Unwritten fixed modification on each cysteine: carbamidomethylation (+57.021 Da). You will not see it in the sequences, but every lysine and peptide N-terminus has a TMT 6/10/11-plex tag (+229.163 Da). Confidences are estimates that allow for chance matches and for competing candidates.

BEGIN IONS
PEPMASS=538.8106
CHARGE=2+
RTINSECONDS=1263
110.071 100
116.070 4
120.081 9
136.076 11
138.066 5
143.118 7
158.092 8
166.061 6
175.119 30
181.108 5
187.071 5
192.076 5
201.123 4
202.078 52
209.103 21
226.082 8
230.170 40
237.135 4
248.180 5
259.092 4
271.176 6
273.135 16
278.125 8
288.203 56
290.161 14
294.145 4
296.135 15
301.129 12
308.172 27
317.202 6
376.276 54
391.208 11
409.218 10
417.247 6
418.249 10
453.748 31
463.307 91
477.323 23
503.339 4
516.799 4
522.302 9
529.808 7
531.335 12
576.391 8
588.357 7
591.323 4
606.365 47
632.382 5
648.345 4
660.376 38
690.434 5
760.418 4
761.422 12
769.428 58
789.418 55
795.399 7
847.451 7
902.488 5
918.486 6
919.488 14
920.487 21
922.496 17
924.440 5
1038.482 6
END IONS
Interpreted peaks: y(1) at 175.119; y(2) at 288.203; y(3) at 417.247; y(6) at 760.418; b(1) at 317.202; b(2) at 418.249; b(3) at 531.335; b(4) at 660.376; b(5) at 789.418; y(1)-NH3 at 158.092; y(2)-NH3 at 271.176; a(3) at 503.339; a(4) at 632.382; a(5) at 761.422; p-H2O 2+ at 529.808; cleaved tag at 230.170
Candidate: STLEEIR (confidence 0.99)
Modified residues: only the fixed ones
Elemental formula: C43[13C]4H82N11[15N]O16
Mass error: -0.9 ppm
Matched intensity: 27%
Cleavages seen: 6 of 6
Specificity: one end was not made by the enzyme
Stretches of unproven order: none

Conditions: The origin of the sample is Chryseobacterium sp. P567. Sample conditions: strain: WX1; material: cells; time: 24 h; medium: doxycycline degradation medium. The proteins had been digested by trypsin. Acquired on Orbitrap Exploris 480 with HCD.